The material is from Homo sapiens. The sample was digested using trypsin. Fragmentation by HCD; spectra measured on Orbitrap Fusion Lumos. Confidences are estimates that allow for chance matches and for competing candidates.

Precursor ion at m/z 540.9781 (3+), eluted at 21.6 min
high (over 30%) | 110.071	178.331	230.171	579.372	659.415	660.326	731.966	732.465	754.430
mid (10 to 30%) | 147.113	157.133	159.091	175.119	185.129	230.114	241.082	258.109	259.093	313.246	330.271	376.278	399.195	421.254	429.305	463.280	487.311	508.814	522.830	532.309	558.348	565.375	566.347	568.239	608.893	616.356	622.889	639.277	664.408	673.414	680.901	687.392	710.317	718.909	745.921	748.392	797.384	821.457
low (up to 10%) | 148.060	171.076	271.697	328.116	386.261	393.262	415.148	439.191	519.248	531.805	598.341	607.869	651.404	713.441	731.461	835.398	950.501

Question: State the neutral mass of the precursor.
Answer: It is 1619.912 Da, since (m/z − 1.00728) × 3 gives that value.

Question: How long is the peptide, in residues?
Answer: Its length is 10 residues.

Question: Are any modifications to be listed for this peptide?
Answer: Yes. To report: a TMT 6/10/11-plex tag on K3 and a TMT 6/10/11-plex tag on K6.

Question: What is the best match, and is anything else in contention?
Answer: IAK[TMT6plex]EEK[TMT6plex]STQE, high

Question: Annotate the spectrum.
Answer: y1 at 148.060, a2 at 157.133, b2 at 185.129, cleaved tag at 230.171, y2-H2O at 258.109, y2-NH3 at 259.093, b3^2 at 271.697, int AK[TMT6plex]E at 558.348, b6^2 at 579.372, int K[TMT6plex]EE-H2O at 598.341, int K[TMT6plex]EE at 616.356, b7^2 at 622.889, b8-H2O^2 at 664.408, b8^2 at 673.414, int AK[TMT6plex]EE at 687.392, y8^2 at 718.909, y9-NH3^2 at 745.921, y9^2 at 754.430, y5 at 821.457, y6 at 950.501